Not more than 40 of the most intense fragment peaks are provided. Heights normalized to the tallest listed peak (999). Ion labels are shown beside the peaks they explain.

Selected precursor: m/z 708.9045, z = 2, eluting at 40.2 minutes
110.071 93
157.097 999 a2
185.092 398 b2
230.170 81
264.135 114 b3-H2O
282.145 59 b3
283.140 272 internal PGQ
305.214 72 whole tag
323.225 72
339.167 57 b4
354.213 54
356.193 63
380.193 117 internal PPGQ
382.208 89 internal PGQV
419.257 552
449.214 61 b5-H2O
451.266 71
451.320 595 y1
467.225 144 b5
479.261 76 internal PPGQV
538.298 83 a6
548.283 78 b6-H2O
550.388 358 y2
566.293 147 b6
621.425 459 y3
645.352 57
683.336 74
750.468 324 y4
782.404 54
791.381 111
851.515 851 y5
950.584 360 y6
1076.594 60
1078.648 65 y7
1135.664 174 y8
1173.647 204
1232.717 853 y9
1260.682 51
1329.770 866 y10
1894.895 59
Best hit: SPPGQVTEAVK[+304.2071]
Posterior probability: 0.99
Not ruled out: none
Cleavages seen: 10 of 10; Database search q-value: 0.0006; Neutral mass: 1415.794 Da; Stretches of unproven order: none

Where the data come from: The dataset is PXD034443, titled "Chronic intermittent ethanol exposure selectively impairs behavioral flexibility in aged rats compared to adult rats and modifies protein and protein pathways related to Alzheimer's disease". Sample source (organism): Rattus norvegicus. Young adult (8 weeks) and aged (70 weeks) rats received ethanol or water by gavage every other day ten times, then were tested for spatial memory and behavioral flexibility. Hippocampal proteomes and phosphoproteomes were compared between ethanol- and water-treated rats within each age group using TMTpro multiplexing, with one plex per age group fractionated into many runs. The sample: material: hippocampus; time: young adult (8 weeks old at start); tmt mix: ethanol gavage and water gavage rats; fraction: 12. Digest: trypsin. Measured on Q Exactive HF.